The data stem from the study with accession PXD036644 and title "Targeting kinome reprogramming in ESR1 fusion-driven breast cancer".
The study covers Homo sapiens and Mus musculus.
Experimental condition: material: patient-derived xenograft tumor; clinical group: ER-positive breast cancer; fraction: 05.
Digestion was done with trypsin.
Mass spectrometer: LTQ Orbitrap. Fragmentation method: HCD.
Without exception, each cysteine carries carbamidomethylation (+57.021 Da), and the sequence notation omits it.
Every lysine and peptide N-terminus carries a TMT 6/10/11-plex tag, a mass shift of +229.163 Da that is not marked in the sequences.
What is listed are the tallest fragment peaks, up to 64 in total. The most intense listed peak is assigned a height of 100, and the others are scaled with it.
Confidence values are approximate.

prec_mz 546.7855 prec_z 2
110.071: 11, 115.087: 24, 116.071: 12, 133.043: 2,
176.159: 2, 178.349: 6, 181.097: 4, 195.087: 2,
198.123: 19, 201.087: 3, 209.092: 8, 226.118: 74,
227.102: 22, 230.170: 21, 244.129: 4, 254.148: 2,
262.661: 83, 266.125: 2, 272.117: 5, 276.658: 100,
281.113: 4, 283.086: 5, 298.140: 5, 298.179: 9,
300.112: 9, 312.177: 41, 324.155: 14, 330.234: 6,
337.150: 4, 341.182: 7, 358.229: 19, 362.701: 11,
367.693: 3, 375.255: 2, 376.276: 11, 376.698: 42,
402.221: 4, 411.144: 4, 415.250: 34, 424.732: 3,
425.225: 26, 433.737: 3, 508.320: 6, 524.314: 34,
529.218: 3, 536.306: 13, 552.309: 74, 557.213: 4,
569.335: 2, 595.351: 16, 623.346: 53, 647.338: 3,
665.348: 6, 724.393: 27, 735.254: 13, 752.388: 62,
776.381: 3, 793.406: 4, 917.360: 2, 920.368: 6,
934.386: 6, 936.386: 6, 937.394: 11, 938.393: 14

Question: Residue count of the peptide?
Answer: It has 8 residues.

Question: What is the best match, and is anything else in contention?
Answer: {"QGHAEPQP": 0.99}

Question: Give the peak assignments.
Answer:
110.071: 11 [immonium H], 115.087: 24 [unassigned], 116.071: 12 [y1], 133.043: 2 [unassigned],
176.159: 2 [unassigned], 178.349: 6 [unassigned], 181.097: 4 [unassigned], 195.087: 2 [internal GH],
198.123: 19 [unassigned], 201.087: 3 [internal AE], 209.092: 8 [unassigned], 226.118: 74 [y2-H2O],
227.102: 22 [y2-NH3], 230.170: 21 [cleaved tag], 244.129: 4 [y2], 254.148: 2 [unassigned],
262.661: 83 [unassigned], 266.125: 2 [internal GHA], 272.117: 5 [unassigned], 276.658: 100 [unassigned],
281.113: 4 [unassigned], 283.086: 5 [unassigned], 298.140: 5 [internal AEP], 298.179: 9 [unassigned],
300.112: 9 [unassigned], 312.177: 41 [b4++], 324.155: 14 [y3-NH3], 330.234: 6 [a1],
337.150: 4 [unassigned], 341.182: 7 [y3], 358.229: 19 [b1], 362.701: 11 [unassigned],
367.693: 3 [b5-H2O++], 375.255: 2 [unassigned], 376.276: 11 [unassigned], 376.698: 42 [b5++],
402.221: 4 [unassigned], 411.144: 4 [unassigned], 415.250: 34 [b2], 424.732: 3 [unassigned],
425.225: 26 [b6++], 433.737: 3 [unassigned], 508.320: 6 [unassigned], 524.314: 34 [a3],
529.218: 3 [unassigned], 536.306: 13 [unassigned], 552.309: 74 [b3], 557.213: 4 [unassigned],
569.335: 2 [unassigned], 595.351: 16 [a4], 623.346: 53 [b4], 647.338: 3 [unassigned],
665.348: 6 [unassigned], 724.393: 27 [a5], 735.254: 13 [unassigned], 752.388: 62 [b5],
776.381: 3 [unassigned], 793.406: 4 [unassigned], 917.360: 2 [unassigned], 920.368: 6 [unassigned],
934.386: 6 [unassigned], 936.386: 6 [unassigned], 937.394: 11 [unassigned], 938.393: 14 [unassigned]

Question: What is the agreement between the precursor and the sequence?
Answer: That is an error of +0.2 ppm, since the calculated m/z is 546.7854.

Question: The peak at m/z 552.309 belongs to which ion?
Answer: m/z 552.309 corresponds to b3, i.e. the first 3 residues (QGH), charge 1+.

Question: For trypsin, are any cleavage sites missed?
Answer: Count: 0.